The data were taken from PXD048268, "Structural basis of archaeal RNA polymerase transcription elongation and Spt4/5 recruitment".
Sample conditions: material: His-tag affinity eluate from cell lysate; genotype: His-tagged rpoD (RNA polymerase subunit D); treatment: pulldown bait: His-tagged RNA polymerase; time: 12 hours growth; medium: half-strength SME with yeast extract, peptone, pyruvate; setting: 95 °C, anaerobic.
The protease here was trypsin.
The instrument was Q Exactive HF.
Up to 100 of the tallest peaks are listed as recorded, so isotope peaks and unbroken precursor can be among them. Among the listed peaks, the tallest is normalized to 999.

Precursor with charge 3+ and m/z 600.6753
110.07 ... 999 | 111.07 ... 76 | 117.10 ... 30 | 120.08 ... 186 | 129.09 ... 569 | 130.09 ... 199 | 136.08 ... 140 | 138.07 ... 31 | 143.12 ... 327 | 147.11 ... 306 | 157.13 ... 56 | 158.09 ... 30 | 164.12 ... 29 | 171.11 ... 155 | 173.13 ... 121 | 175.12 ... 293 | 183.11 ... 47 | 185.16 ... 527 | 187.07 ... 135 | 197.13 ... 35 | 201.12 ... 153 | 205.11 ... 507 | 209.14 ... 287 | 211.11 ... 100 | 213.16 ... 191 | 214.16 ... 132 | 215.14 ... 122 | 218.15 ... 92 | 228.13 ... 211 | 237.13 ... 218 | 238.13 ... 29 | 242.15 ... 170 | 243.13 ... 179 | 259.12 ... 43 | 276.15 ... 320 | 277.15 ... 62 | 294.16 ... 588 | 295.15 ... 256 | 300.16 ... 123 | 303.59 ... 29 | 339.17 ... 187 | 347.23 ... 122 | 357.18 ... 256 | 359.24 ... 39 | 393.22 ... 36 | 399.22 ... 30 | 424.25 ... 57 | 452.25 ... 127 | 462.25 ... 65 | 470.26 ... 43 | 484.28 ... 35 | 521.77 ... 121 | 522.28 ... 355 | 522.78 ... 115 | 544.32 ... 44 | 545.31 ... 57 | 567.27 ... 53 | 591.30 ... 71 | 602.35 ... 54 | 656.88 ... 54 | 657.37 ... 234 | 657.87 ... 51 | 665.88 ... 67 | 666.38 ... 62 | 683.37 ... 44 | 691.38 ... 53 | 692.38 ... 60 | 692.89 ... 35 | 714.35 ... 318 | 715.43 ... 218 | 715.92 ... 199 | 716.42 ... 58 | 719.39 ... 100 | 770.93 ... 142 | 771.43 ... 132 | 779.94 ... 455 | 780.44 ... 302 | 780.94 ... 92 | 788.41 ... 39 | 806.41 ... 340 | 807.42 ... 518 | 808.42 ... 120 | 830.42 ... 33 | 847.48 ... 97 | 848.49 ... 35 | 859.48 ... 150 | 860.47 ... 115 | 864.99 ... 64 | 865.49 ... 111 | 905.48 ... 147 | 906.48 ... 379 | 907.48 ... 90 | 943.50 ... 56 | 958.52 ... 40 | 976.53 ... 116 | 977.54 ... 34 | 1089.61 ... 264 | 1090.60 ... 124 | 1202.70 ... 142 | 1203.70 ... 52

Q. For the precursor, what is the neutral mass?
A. By the relation M = (m/z − 1.00728) × 3, M is 1799.004 Da.

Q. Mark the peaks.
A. {"130.09": "y(1)-NH3", "147.11": "y(1)", "214.16": "a(3)", "242.15": "b(3)", "300.16": "int. GIE", "339.17": "int. EVQ-H2O", "347.23": "y(3)", "357.18": "int. EVQ", "424.25": "y(7)++", "452.25": "b(5)-H2O", "462.25": "y(4)", "470.26": "b(5)", "545.31": "y(9)++", "591.30": "y(5)", "656.88": "y(11)-H2O++", "657.37": "y(11)-NH3++", "657.87": "y(11)-NH3++ M+1", "665.88": "y(11)++", "666.38": "y(11)++ M+1", "715.43": "y(12)++", "719.39": "y(6)", "770.93": "y(13)-H2O++", "771.43": "y(13)-H2O++ M+1", "779.94": "y(13)++", "780.44": "y(13)++ M+1", "780.94": "y(13)++ M+2", "847.48": "y(7)", "848.49": "y(7) M+1", "864.99": "y(15)++", "958.52": "y(8)-H2O", "976.53": "y(8)", "1089.61": "y(9)", "1202.70": "y(10)", "1203.70": "y(10) M+1"}

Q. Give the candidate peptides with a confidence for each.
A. AGIEVQILEKKEDSIK
Confidence: confident